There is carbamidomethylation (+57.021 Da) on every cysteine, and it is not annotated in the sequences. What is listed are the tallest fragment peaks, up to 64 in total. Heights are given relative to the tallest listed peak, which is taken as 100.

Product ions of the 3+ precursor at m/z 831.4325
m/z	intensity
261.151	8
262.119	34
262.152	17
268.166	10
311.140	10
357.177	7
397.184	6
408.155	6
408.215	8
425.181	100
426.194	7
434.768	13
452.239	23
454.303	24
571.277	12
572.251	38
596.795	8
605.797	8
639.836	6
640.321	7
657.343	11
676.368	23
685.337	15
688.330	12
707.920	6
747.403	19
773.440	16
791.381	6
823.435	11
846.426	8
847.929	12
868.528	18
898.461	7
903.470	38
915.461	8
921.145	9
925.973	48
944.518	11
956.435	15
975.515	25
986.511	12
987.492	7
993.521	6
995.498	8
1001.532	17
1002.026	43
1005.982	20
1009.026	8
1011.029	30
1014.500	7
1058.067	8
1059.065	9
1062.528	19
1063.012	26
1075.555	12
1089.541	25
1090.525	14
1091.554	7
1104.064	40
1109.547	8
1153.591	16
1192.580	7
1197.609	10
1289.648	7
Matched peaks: none
Ranking: unassigned
Precursor neutral mass: 2491.276 Da

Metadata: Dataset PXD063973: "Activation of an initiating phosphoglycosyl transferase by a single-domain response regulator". The origin of the sample is Myxococcus xanthus DK 1622. Conditions of this sample: strain: DK1622 background; material: cells. The protease used was trypsin. Fragment spectra were generated by HCD and measured on Orbitrap Exploris 480.